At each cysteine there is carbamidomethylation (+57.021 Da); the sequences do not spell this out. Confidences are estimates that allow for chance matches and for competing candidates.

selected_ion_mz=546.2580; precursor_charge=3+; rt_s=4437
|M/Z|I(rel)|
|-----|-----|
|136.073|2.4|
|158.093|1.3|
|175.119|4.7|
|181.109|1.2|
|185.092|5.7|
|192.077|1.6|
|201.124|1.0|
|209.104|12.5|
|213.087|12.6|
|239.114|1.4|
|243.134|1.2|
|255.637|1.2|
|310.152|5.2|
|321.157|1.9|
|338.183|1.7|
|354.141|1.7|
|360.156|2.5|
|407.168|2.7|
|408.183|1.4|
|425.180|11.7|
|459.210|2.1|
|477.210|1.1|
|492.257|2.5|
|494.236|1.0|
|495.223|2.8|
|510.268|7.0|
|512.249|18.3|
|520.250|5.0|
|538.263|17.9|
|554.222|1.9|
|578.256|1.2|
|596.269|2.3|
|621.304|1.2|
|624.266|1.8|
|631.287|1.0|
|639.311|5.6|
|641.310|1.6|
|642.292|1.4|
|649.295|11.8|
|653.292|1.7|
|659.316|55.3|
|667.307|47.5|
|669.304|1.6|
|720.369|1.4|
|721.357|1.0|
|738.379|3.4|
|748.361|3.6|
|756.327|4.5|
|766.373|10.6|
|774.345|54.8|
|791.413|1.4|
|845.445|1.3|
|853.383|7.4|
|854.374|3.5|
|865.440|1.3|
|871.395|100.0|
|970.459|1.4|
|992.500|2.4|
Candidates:
1) AHTDIEVPDFSSYR (0.99)
Mods: none; Theoretical neutral mass: 1635.7529 Da; Intensity explained: 93%; Bond coverage: 11 of 13; Protein match: Cytochrome b-c1 complex subunit Rieske, mitochondrial (g.17934, A0A1B6H430); Position in protein: 16-29; Order not shown by the fragments: A1-H2
Labelled peaks:
158.093,y1-NH3
175.119,y1
181.109,a2
185.092,int PD-CO
209.104,b2
213.087,int PD
239.114,int HT
243.134,int IE
310.152,b3
321.157,y2-NH3
338.183,y2
354.141,int HTD
360.156,int PDF
407.168,b4-H2O
425.180,b4
459.210,int TDIE
494.236,y4-H2O
495.223,y4-NH3
510.268,a5
512.249,y4
520.250,b5-H2O
538.263,b5
639.311,a6
641.310,y5-H2O
642.292,y5-NH3
649.295,b6-H2O
659.316,y5
667.307,b6
738.379,a7
748.361,b7-H2O
756.327,y6-H2O
766.373,b7
774.345,y6
853.383,y7-H2O
854.374,y7-NH3
871.395,y7
970.459,y8

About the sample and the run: Proteins were proteolysed with trypsin. MS used: Orbitrap Fusion Lumos.